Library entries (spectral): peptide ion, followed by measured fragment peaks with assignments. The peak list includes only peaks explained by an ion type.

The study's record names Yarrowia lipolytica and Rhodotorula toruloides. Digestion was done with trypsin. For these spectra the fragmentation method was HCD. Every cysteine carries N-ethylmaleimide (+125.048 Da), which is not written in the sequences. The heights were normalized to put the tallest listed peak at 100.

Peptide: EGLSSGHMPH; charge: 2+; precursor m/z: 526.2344
110.070 ... 8% <imm. H>;
156.076 ... 21% <y1>;
169.060 ... 9% <b2-H2O>;
187.070 ... 15% <b2>;
235.118 ... 8% <y2-H2O>;
253.129 ... 30% <y2>;
282.145 ... 3% <b3-H2O>;
289.627 ... 2% <y5++>;
300.156 ... 5% <b3>;
333.145 ... 10% <y6++>;
367.652 ... 4% <y7-H2O++>;
369.175 ... 5% <b4-H2O>;
376.660 ... 21% <y7++>;
384.170 ... 10% <y3>;
413.160 ... 4% <internal SGHM>;
424.192 ... 4% <y8-H2O++>;
433.202 ... 11% <y8++>;
452.708 ... 2% <y9-H2O++>;
461.713 ... 16% <y9++>;
517.230 ... 100% <parent-H2O++>;
521.229 ... 4% <y4>;
578.251 ... 14% <y5>;
640.306 ... 3% <a7>;
650.289 ... 9% <b7-H2O>;
665.283 ... 19% <y6>;
668.298 ... 4% <b7>;
734.299 ... 3% <y7-H2O>;
752.315 ... 37% <y7>;
781.329 ... 8% <b8-H2O>;
799.342 ... 5% <b8>;
865.406 ... 4% <y8>;
878.384 ... 4% <b9-H2O>;
896.390 ... 3% <b9>;
922.420 ... 3% <y9>
Certainty: very high, 99%

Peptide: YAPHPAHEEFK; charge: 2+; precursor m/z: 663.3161
136.075 ... 6% <imm. Y>;
207.109 ... 6% <a2>;
235.117 ... 37% <internal PH>;
294.180 ... 12% <y2>;
405.207 ... 5% <y3-H2O>;
441.223 ... 7% <a4>;
469.219 ... 12% <b4>;
497.741 ... 20% <y8++>;
516.728 ... 9% <b9++>;
546.266 ... 90% <y9++>;
581.778 ... 8% <y10++>;
654.305 ... 8% <parent-H2O++>;
857.413 ... 100% <y7>;
994.465 ... 8% <y8>;
1032.444 ... 15% <b9>;
1091.525 ... 19% <y9>;
1179.507 ... 7% <b10>
Certainty: very high, 99%

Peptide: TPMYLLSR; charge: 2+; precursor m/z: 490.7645
136.075 ... 2% <imm. Y>;
171.111 ... 27% <a2>;
175.117 ... 6% <y1>;
181.096 ... 2% <b2-H2O>;
199.106 ... 19% <b2>;
199.179 ... 3% <internal LL-CO>;
201.104 ... 20% <internal PM-CO>;
227.174 ... 2% <internal LL>;
229.099 ... 14% <internal PM>;
245.123 ... 2% <y2-NH3>;
262.150 ... 8% <y2>;
267.115 ... 10% <internal MY-CO>;
277.154 ... 2% <internal YL>;
295.110 ... 5% <internal MY>;
312.136 ... 7% <b3-H2O>;
330.147 ... 8% <b3>;
358.207 ... 2% <y3-NH3>;
375.233 ... 21% <y3>;
383.201 ... 1% <y6-NH3++>;
391.713 ... 4% <y6++>;
392.162 ... 6% <internal PMY>;
408.194 ... 2% <internal MYL>;
440.240 ... 95% <y7++>;
465.215 ... 3% <a4>;
481.759 ... 12% <parent-H2O++>;
488.318 ... 44% <y4>;
493.210 ... 6% <b4>;
505.246 ... 2% <internal PMYL>;
588.283 ... 2% <b5-H2O>;
606.294 ... 2% <b5>;
651.381 ... 100% <y5>;
764.411 ... 2% <y6-H2O>;
782.420 ... 92% <y6>;
879.473 ... 20% <y7>
Certainty: very high, 99%

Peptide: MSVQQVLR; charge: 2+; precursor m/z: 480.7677
158.092 ... 3% <y1-NH3>;
159.112 ... 9% <internal SV-CO>;
175.118 ... 20% <y1>;
187.107 ... 5% <internal SV>;
191.084 ... 29% <a2>;
201.068 ... 16% <b2-H2O>;
219.079 ... 33% <b2>;
228.133 ... 10% <internal VQ>;
288.201 ... 15% <y2>;
300.137 ... 24% <b3-H2O>;
313.685 ... 3% <y5-NH3++>;
315.167 ... 2% <internal SVQ>;
318.145 ... 5% <b3>;
322.197 ... 9% <y5++>;
356.193 ... 3% <internal VQQ>;
371.731 ... 14% <y6++>;
387.271 ... 17% <y3>;
415.250 ... 2% <y7++>;
446.204 ... 3% <b4>;
471.762 ... 8% <parent-H2O++>;
472.252 ... 3% <parent-NH3++>;
515.329 ... 53% <y4>;
626.361 ... 16% <y5-NH3>;
643.388 ... 100% <y5>;
742.456 ... 66% <y6>;
811.469 ... 5% <y7-H2O>;
812.458 ... 8% <y7-NH3>;
829.488 ... 93% <y7>
Certainty: very high, 99%